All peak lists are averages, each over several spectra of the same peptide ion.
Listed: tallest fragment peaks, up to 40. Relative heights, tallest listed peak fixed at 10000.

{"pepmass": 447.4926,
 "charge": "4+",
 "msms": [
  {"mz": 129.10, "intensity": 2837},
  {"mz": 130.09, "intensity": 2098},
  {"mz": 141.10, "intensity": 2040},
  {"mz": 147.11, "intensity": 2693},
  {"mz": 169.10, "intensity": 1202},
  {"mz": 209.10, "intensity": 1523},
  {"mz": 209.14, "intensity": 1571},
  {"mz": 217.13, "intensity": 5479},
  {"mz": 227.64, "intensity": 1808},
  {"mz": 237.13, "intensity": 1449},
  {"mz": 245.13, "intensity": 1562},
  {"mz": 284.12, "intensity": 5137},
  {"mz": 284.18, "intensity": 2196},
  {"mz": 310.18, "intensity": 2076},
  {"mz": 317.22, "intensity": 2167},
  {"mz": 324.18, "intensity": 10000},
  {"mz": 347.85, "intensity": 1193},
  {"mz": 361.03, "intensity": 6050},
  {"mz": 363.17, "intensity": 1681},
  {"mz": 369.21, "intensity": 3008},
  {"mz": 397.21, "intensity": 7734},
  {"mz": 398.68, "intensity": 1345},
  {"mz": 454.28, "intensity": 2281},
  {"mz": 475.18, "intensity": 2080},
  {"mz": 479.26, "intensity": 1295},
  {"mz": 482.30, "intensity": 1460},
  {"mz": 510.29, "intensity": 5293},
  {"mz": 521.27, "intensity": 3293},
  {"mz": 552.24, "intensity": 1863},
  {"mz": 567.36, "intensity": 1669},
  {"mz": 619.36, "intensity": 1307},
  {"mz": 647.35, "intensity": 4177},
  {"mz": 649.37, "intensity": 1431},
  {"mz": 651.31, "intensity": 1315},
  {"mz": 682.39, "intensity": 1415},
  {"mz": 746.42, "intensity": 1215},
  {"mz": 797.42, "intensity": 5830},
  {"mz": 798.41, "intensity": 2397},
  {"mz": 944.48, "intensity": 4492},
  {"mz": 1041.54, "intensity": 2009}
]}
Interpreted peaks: y1 at 147.11; y3 at 317.22; y4 at 454.28; y4²⁺ at 227.64; y5 at 567.36; y5²⁺ at 284.18; y6 at 682.39; y7 at 797.42; y8 at 944.48; y9 at 1041.54; y9²⁺ at 521.27; y9³⁺ at 347.85; b2 at 169.10; b3 at 284.12; b4 at 397.21; b5 at 510.29; b6 at 647.35; b6²⁺ at 324.18; b7 at 746.42; y1-H2O at 129.10; y1-NH3 at 130.09; a2 at 141.10; a4 at 369.21; a5 at 482.30; a6 at 619.36; HA internal at 209.10; HV-CO internal at 209.14; PF-CO internal at 217.13; HV internal at 237.13; PF internal at 245.13; PFN(deam)D internal at 475.18; DIIH internal at 479.26; y7 isotope at 798.41
First choice: PADIIHVPFN(deam)DLHAVK 0.99
Modified residues: deamidation on N10
Formula: C83H127N21O23
Backbone bonds with an ion: 13 of 15
Order not fixed by the main ion series: P1-A2, A14-V15

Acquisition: Species: Escherichia coli. The fragments were produced by HCD.